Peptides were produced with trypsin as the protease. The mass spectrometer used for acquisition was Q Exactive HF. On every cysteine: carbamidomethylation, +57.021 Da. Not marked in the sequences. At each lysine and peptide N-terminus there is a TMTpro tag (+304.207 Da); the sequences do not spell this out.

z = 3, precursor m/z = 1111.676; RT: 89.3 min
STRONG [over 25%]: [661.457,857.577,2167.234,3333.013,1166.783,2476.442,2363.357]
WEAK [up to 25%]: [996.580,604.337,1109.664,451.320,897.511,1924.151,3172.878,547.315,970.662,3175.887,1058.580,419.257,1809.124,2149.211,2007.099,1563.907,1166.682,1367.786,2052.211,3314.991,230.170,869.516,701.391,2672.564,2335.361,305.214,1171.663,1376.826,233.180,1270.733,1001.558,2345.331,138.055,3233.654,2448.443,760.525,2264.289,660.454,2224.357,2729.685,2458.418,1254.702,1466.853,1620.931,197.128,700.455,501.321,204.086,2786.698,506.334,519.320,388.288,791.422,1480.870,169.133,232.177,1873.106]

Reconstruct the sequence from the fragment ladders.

Neutral precursor mass: 3332.006 Da, from m/z 1111.676 at charge 3+.

y ions in order from the C-terminus, measured from water plus a proton (19.018):
y1 451.320: +432.302 = K(+304.21)
y3 661.457: +210.137 = tentatively L/I + P, order unknown
y4 760.525: +99.068 = V
y5 857.577: +97.052 = P
y6 970.662: +113.085 = L/I
y8 1166.783: +196.121 = tentatively P + V, order unknown
y(n) 2224.357: +1057.574 = a gap of unknown composition
y(n) 2729.685: +505.328 = a gap of unknown composition
y(n) 2786.698: +57.013 = G
Remainder from the last y ion to MH+: 546.32 = tentatively E + L/I, or N + Q, after taking off the terminal +304.21, order unknown

b-ion ladder, read starting at the N-terminus, from a single proton (1.007):
b1 419.257: +418.250 = N with the terminal +304.21
b2 547.315: +128.058 = Q
b3 604.337: +57.022 = G
b4 701.391: +97.054 = P
b6 897.511: +196.120 = tentatively P + V, order unknown
b7 996.580: +99.069 = V
b8 1109.664: +113.084 = L/I
b9 1166.682: +57.018 = G
b11 1376.826: +210.144 = tentatively L/I + P, order unknown
b12 1809.124: +432.298 = K(+304.21)
b13 1924.151: +115.027 = perhaps D
b14 2052.211: +128.060 = Q
b15 2167.234: +115.023 = D
b16 2264.289: +97.055 = P
b17 2363.357: +99.068 = V
b18 2476.442: +113.085 = L/I
b20 2672.564: +196.122 = tentatively P + V, order unknown
Remainder from the last b ion to MH+ minus water: 642.44 = a gap of unknown composition

Reading, N- to C-terminus: NQGP[196.120 Da]VLG[210.144 Da]K[115.027 Da]QDPVLPV[210.137 Da]K (unresolved stretches are given as masses). Leu and Ile weigh the same, so both are written L.

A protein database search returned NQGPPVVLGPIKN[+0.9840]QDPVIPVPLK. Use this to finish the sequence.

196.120 Da is PV, whose residues add up to 196.121.
210.144 Da is PI, whose residues add up to 210.137.
115.027 Da is N[+0.9840], whose residues add up to 115.027.
210.137 Da is PL, whose residues add up to 210.137.
Total: 3332.005 Da calculated, 3332.006 Da from the precursor.

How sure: very likely
Fragment matches: {"int PV-CO": 169.133, "int PV": 197.128, "whole tag": 305.214, "b1": 419.257, "y1": 451.320, "int PPVVL": 506.334, "a2": 519.320, "b2": 547.315, "b3": 604.337, "y3": 661.457, "b4": 701.391, "y4": 760.525, "int KN[+0.9840]QD": 791.422, "y5": 857.577, "a6": 869.516, "b6": 897.511, "y6": 970.662, "b7": 996.580, "int PIKN[+0.9840]QD": 1001.558, "b8": 1109.664, "b9": 1166.682, "y8": 1166.783, "b11": 1376.826, "b12": 1809.124, "b13": 1924.151, "b14": 2052.211, "b15-H2O": 2149.211, "b15": 2167.234, "y15": 2224.357, "b16": 2264.289, "a17": 2335.361, "b17-H2O": 2345.331, "b17": 2363.357, "a18": 2448.443, "b18-H2O": 2458.418, "b18": 2476.442, "b20": 2672.564, "y20": 2729.685, "y21": 2786.698, "p": 3333.013}